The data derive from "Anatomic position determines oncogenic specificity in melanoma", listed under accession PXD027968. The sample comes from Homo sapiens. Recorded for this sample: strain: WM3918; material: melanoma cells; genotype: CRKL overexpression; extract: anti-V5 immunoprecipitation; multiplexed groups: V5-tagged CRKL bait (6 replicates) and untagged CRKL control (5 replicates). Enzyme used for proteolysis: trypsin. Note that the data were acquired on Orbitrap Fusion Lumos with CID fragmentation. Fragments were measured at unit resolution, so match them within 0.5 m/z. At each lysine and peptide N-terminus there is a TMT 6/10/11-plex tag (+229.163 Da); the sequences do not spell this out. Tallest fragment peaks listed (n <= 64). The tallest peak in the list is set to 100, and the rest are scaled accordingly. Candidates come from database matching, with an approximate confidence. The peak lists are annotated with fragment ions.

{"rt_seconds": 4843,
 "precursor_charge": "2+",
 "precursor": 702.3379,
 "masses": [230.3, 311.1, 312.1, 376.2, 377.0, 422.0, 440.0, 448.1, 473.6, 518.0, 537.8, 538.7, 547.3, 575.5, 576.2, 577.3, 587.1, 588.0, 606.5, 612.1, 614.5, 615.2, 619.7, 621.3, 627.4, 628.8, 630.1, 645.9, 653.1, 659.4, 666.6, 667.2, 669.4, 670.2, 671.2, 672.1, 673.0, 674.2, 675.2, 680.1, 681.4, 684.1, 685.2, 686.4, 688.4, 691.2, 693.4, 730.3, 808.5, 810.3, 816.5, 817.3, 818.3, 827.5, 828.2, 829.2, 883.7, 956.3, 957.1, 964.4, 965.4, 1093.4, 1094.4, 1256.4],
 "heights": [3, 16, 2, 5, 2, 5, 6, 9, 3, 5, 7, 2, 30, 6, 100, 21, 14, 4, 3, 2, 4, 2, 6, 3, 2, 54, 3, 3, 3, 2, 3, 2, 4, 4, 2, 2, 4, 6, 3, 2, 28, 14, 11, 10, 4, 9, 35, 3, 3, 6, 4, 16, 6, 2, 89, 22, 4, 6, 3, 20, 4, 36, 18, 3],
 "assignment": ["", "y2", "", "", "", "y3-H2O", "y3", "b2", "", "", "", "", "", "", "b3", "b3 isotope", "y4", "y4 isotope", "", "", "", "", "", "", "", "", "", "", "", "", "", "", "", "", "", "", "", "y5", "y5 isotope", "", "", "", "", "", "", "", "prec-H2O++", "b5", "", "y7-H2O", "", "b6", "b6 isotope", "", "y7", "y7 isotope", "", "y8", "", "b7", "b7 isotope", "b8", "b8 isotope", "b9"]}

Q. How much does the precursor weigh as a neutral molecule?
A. By the relation M = (m/z − 1.00728) × 2, M is 1402.661 Da.

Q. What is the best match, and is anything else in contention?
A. FAQPGSFEYE (prob. 99%)